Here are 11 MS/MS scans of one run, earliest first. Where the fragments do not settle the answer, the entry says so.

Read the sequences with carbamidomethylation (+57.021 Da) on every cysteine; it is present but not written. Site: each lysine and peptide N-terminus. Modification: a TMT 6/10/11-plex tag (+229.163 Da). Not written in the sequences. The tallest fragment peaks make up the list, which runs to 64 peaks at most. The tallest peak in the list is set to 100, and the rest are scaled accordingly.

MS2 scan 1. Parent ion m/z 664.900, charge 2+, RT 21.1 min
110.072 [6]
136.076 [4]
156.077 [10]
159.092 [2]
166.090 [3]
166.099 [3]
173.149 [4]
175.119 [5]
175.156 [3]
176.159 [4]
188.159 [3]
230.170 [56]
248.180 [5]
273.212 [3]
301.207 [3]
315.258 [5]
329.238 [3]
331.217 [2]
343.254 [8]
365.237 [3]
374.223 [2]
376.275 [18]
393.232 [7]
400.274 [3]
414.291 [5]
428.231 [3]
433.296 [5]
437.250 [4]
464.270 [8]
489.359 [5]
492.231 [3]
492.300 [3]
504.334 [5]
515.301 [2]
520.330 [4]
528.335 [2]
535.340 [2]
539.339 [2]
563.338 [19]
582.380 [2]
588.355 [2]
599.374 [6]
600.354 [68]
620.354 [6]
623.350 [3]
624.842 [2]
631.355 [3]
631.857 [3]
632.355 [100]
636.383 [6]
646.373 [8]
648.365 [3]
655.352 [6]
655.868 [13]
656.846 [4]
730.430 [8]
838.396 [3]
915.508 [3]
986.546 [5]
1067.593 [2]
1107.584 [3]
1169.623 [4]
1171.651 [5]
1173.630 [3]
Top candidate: IAGGAPEGAK
Estimated confidence: good
Theoretical neutral mass: 1327.7865 Da
Measured neutral mass: 1327.785 Da
Residues whose order the peaks leave open: P6-E7, G8-A9
Assigned peaks: 230.170 is cleaved tag; 315.258 is a1+; 343.254 is b1+; 376.275 is y1+; 414.291 is b2+; 504.334 is y3+; 528.335 is b4+; 599.374 is b5+; 730.430 is y5+; 915.508 is y8+; 986.546 is y9+

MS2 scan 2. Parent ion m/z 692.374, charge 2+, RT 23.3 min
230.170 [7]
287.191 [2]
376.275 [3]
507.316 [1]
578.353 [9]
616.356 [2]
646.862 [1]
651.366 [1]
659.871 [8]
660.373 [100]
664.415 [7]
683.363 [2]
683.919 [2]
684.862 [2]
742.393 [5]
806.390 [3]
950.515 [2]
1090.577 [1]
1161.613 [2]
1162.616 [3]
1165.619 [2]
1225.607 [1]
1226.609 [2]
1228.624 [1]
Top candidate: GM(ox)GSIDAMK
Estimated confidence: good
Theoretical neutral mass: 1382.7304 Da
Measured neutral mass: 1382.733 Da
Residues whose order the peaks leave open: G3-D6
Assigned peaks: 230.170 is cleaved tag; 287.191 is b1+; 376.275 is y1+; 507.316 is y2+; 578.353 is y3+; 660.373 is p-CH4SO++; 683.363 is p-H2O++; 742.393 is b6-CH4SO+; 806.390 is b6+; 950.515 is y7+

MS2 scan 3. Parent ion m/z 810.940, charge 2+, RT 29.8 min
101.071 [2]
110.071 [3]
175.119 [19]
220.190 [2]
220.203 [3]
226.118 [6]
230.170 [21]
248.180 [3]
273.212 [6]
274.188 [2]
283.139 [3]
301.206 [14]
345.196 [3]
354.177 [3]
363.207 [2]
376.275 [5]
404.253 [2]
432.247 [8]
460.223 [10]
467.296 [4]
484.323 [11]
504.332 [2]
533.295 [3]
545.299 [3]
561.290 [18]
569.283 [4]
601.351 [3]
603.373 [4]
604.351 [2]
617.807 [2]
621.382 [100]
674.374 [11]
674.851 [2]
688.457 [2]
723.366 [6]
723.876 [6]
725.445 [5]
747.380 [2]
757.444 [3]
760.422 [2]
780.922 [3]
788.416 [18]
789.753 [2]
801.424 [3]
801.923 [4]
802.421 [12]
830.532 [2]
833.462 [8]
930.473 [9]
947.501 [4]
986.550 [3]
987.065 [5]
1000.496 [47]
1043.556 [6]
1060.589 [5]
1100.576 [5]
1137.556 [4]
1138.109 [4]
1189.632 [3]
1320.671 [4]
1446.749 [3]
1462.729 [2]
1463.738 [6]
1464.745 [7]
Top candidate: AMELNPDHPLVR
Estimated confidence: firm
Theoretical neutral mass: 1619.8657 Da
Measured neutral mass: 1619.865 Da
Residues whose order the peaks leave open: P6-D7
Assigned peaks: 110.071 is Imm-H; 175.119 is y1+; 230.170 is cleaved tag; 273.212 is a1+; 274.188 is y2+; 301.206 is b1+; 404.253 is a2+; 432.247 is b2+; 467.296 is y4-NH3+; 484.323 is y4+; 533.295 is a3+; 561.290 is b3+; 569.283 is b8++; 604.351 is y5-NH3+; 617.807 is b9++; 621.382 is y5+; 674.374 is b4+; 723.876 is b11++; 760.422 is a5+; 788.416 is b5+; 802.421 is p-NH3++; 833.462 is y7+; 930.473 is y8-NH3+; 947.501 is y8+; 1000.496 is b7+; 1043.556 is y9-NH3+; 1060.589 is y9+; 1137.556 is b8+; 1189.632 is y10+; 1320.671 is y11+; 1446.749 is b11+

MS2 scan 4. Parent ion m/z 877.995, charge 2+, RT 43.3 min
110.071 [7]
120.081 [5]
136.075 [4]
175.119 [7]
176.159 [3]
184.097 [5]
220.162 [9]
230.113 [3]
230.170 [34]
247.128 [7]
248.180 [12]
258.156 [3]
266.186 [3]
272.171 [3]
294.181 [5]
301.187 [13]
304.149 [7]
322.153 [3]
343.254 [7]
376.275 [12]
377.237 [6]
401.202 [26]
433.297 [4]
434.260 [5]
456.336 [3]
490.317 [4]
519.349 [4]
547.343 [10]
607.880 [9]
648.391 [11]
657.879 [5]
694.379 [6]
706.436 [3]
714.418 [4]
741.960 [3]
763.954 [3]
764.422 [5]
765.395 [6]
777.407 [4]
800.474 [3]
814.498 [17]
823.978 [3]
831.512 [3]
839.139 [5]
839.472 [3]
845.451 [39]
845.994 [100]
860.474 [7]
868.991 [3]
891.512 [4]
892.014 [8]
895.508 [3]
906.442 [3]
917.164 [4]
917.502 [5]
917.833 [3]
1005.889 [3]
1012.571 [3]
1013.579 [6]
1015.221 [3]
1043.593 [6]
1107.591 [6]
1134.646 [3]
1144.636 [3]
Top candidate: FGITPDLTTM(ox)GK
Estimated confidence: firm
Theoretical neutral mass: 1753.9690 Da
Measured neutral mass: 1753.975 Da
Residues whose order the peaks leave open: P5-D6, L7-M10
Assigned peaks: 120.081 is Imm-F; 230.170 is cleaved tag; 376.275 is y1+; 377.237 is b1+; 433.297 is y2+; 434.260 is b2+; 519.349 is a3+; 547.343 is b3+; 648.391 is b4+; 764.422 is y5-H2O+; 765.395 is y5-NH3+; 831.512 is y6-CH4SO+; 845.994 is p-CH4SO++; 860.474 is b6+; 868.991 is p-H2O++; 895.508 is y6+; 1043.593 is y8-CH4SO+; 1107.591 is y8+; 1144.636 is y9-CH4SO+

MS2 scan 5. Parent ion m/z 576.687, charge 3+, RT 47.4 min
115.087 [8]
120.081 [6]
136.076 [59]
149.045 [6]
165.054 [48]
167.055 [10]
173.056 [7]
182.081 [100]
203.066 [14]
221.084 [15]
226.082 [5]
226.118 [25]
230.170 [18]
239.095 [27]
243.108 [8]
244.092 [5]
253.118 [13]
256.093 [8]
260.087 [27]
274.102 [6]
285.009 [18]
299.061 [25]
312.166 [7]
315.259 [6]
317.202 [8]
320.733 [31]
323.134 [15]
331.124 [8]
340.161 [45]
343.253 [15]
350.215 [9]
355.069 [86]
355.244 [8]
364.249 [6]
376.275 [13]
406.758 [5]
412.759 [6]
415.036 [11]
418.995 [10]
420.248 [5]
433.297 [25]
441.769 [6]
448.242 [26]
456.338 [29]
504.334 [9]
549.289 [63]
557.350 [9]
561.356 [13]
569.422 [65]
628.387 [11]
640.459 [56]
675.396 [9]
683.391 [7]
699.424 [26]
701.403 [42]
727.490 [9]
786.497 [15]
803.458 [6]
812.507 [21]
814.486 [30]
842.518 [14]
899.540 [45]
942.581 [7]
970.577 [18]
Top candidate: GEIVALLGANGAGK
Estimated confidence: good
Theoretical neutral mass: 1727.0347 Da
Measured neutral mass: 1727.039 Da
Residues whose order the peaks leave open: G1-V4, G8-A9
Assigned peaks: 230.170 is cleaved tag; 376.275 is y1+; 433.297 is y2+; 504.334 is y3+; 561.356 is y4+; 628.387 is b4+; 675.396 is y5+; 699.424 is b5+; 803.458 is y7+; 812.507 is b6+

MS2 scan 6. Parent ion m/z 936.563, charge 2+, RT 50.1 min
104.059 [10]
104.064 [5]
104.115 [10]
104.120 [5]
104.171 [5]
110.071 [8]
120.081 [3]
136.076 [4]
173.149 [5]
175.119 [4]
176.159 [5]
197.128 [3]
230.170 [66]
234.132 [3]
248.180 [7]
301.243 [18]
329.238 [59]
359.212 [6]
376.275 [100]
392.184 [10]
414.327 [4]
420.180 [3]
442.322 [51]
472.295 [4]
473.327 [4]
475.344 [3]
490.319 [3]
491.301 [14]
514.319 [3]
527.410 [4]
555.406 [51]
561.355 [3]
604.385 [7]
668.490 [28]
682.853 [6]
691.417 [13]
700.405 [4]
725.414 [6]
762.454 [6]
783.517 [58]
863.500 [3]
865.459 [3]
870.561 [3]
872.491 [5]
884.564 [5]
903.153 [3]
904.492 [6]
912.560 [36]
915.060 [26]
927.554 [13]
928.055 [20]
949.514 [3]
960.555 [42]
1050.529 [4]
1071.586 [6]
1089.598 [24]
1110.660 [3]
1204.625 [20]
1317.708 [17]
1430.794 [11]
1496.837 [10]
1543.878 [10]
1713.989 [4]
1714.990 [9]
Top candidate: VLLLDEPTASLDK
Estimated confidence: firm
Theoretical neutral mass: 1871.1021 Da
Measured neutral mass: 1871.111 Da
Residues whose order the peaks leave open: none
Assigned peaks: 230.170 is cleaved tag; 301.243 is a1+; 329.238 is b1+; 376.275 is y1+; 414.327 is a2+; 442.322 is b2+; 491.301 is y2+; 527.410 is a3+; 555.406 is b3+; 604.385 is y3+; 668.490 is b4+; 691.417 is y4+; 762.454 is y5+; 783.517 is b5+; 863.500 is y6+; 884.564 is a6+; 912.560 is b6+; 927.554 is p-H2O++; 928.055 is p-H2O++ 13C; 960.555 is y7+; 1071.586 is y8-H2O+; 1089.598 is y8+; 1110.660 is b8+; 1204.625 is y9+; 1317.708 is y10+; 1430.794 is y11+; 1496.837 is b12+; 1543.878 is y12+

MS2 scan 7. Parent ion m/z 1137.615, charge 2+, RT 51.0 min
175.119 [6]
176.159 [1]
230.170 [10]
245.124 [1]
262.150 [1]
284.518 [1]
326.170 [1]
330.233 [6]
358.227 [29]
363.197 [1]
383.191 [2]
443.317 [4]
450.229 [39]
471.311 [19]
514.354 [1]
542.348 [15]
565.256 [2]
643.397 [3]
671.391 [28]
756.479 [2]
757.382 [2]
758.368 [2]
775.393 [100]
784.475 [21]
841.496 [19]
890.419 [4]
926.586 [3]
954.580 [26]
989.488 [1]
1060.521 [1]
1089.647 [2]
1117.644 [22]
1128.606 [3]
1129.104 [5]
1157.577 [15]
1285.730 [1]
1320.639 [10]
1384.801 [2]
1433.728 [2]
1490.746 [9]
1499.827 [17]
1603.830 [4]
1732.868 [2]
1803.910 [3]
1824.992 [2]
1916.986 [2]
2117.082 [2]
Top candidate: QIAELGIYPAVDPLDSTSR
Estimated confidence: firm
Theoretical neutral mass: 2273.2106 Da
Measured neutral mass: 2273.215 Da
Residues whose order the peaks leave open: P13-L14
Assigned peaks: 175.119 is y1+; 230.170 is cleaved tag; 245.124 is y2-NH3+; 262.150 is y2+; 326.170 is DPL internal; 330.233 is a1+; 358.227 is b1+; 363.197 is y3+; 383.191 is PAVD internal; 443.317 is a2+; 450.229 is y4+; 471.311 is b2+; 514.354 is a3+; 542.348 is b3+; 565.256 is y5+; 643.397 is a4+; 671.391 is b4+; 756.479 is a5+; 757.382 is y7-H2O+; 758.368 is y7-NH3+; 775.393 is y7+; 784.475 is b5+; 841.496 is b6+; 890.419 is y8+; 926.586 is a7+; 954.580 is b7+; 989.488 is y9+; 1060.521 is y10+; 1089.647 is a8+; 1117.644 is b8+; 1128.606 is p-H2O++; 1129.104 is p-NH3++; 1157.577 is y11+; 1285.730 is b10+; 1320.639 is y12+; 1384.801 is b11+; 1433.728 is y13+; 1490.746 is y14+; 1499.827 is b12+; 1603.830 is y15+; 1732.868 is y16+; 1803.910 is y17+; 1824.992 is b15+; 1916.986 is y18+

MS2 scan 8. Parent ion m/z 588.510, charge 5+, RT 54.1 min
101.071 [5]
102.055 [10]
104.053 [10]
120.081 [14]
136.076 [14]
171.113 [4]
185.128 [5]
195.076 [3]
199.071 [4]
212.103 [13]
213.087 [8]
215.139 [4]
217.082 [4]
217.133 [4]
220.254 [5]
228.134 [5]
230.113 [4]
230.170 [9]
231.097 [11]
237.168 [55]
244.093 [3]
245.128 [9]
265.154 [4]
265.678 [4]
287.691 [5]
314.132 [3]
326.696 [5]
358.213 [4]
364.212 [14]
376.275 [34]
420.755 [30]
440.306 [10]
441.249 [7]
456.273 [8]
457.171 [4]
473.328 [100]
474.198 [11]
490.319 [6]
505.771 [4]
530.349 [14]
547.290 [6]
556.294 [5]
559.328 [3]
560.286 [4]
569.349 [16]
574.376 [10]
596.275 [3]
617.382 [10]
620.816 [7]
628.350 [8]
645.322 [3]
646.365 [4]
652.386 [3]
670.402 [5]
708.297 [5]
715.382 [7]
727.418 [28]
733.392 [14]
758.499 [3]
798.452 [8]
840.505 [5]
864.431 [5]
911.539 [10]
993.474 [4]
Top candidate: ELSSSMESEINLPFITADQSGPK
Estimated confidence: good
Theoretical neutral mass: 2937.5047 Da
Measured neutral mass: 2937.514 Da
Residues whose order the peaks leave open: E1-S3, S8-Q19
Assigned peaks: 101.071 is Imm-Q; 102.055 is Imm-E; 104.053 is Imm-M; 120.081 is Imm-F; 199.071 is ES-H2O internal; 215.139 is IT internal; 217.082 is ES internal; 217.133 is PF-CO internal; 228.134 is IN internal; 230.170 is cleaved tag; 237.168 is y2++; 244.093 is DQ internal; 245.128 is PF internal; 265.678 is y3++; 358.213 is LPF internal; 376.275 is y1+; 473.328 is y2+; 530.349 is y3+; 559.328 is b3+; 617.382 is y4+; 628.350 is b4-H2O+; 645.322 is PFITAD internal; 646.365 is b4+; 715.382 is b5-H2O+; 733.392 is b5+; 864.431 is b6+; 993.474 is b7+

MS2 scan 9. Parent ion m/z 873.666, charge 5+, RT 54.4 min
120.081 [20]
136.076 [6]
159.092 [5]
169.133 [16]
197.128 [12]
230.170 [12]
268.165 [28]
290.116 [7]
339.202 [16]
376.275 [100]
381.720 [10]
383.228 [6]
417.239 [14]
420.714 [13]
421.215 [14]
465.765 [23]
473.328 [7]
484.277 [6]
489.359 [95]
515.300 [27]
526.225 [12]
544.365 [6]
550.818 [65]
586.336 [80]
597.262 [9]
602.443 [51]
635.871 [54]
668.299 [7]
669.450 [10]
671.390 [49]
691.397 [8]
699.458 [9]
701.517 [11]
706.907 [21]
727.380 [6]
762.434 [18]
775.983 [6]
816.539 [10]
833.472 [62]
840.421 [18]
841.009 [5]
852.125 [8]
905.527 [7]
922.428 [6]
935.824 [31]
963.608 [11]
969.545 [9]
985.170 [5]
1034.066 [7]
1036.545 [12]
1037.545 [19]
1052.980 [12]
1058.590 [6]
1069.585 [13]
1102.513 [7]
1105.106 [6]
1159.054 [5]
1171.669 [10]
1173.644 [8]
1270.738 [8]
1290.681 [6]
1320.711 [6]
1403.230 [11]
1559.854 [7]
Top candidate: FGVSAAAPVAAVAAM(ox)PGAGGGEAAAEEEEKTEFDVILK
Estimated confidence: good
Theoretical neutral mass: 4363.2866 Da
Measured neutral mass: 4363.294 Da
Residues whose order the peaks leave open: F1-A5, P8-A11, A13-M15, P16-A18, G19-A23, K30-E32
Assigned peaks: 120.081 is Imm-F; 169.133 is PV-CO internal; 197.128 is PV internal; 230.170 is cleaved tag; 268.165 is APV internal; 290.116 is AAM(ox) internal; 339.202 is AAPV internal; 376.275 is y1+; 489.359 is y2+; 602.443 is y3+; 691.397 is b5+; 701.517 is y4+; 762.434 is b6+; 775.983 is y9++; 816.539 is y5+; 833.472 is b7+; 935.824 is y23+++; 963.608 is y6+; 969.545 is y12++; 1034.066 is y13++; 1069.585 is y14++; 1105.106 is y15++; 1171.669 is b11+; 1270.738 is b12+; 1290.681 is y20++; 1403.230 is y23++; 1559.854 is b15+

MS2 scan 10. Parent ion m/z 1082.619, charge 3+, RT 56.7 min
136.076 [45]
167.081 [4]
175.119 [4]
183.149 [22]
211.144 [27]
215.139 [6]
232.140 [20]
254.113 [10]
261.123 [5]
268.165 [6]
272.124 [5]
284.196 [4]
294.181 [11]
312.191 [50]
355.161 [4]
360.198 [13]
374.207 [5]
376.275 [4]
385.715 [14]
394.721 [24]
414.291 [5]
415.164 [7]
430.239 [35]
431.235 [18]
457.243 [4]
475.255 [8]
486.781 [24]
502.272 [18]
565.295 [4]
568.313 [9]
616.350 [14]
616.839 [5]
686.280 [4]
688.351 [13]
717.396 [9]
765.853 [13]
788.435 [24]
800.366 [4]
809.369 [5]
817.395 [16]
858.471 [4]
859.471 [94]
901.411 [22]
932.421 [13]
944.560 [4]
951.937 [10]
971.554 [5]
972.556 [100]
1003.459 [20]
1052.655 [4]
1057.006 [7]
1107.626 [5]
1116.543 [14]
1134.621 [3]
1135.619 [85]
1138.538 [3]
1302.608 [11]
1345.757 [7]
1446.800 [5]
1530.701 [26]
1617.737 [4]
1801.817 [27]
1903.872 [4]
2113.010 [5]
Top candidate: LIVESVSIPVIASGGAGNPQHMADALIK
Estimated confidence: tentative
Could also be: TPLTSILGFARLIDKEFVNNYYGR [speculative]
More than one peptide fits the precursor and some of the fragments.
Measured neutral mass: 3244.835 Da
Assigned peaks under the best match: 376.275 is y1+; 972.556 is y7-H2O+; 1052.655 is b8-H2O+

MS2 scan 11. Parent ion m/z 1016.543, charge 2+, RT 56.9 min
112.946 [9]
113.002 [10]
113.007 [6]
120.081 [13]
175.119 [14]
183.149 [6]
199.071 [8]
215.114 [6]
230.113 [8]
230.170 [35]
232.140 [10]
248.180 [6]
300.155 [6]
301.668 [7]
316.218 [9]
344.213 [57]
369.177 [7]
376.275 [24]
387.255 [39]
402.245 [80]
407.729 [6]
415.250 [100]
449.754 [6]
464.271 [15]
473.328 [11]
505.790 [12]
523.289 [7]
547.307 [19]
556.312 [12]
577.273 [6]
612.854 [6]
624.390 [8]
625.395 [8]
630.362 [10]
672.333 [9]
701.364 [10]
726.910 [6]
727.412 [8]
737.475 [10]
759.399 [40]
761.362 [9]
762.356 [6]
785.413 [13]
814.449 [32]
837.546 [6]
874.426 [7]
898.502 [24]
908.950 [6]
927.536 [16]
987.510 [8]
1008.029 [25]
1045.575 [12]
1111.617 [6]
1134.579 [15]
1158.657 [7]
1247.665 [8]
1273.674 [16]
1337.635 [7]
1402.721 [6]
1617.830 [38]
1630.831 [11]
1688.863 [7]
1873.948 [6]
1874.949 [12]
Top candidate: NAPCLIFIDEIDAVGR
Estimated confidence: firm
Theoretical neutral mass: 2031.0662 Da
Measured neutral mass: 2031.071 Da
Residues whose order the peaks leave open: P3-C4, I11-D12, A13-V14
Assigned peaks: 120.081 is Imm-F; 175.119 is y1+; 215.114 is y2-NH3+; 230.170 is cleaved tag; 232.140 is y2+; 300.155 is IDA internal; 316.218 is a1+; 344.213 is b1+; 387.255 is a2+; 402.245 is y4+; 415.250 is b2+; 630.362 is y6+; 672.333 is b4+; 759.399 is y7+; 785.413 is b5+; 874.426 is y8+; 898.502 is b6+; 987.510 is y9+; 1008.029 is p-NH3++; 1045.575 is b7+; 1134.579 is y10+; 1158.657 is b8+; 1247.665 is y11+; 1273.674 is b9+; 1402.721 is b10+; 1617.830 is y14+; 1630.831 is b12+; 1688.863 is y15+

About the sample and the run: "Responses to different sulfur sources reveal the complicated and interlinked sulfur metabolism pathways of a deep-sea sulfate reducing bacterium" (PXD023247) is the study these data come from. Sample from Oceanidesulfovibrio marinus. Experimental condition: run type: fraction series; strain: CS1; material: cells. Digestion: trypsin. The mass spectrometer used was Q Exactive Plus, with HCD as the fragmentation method.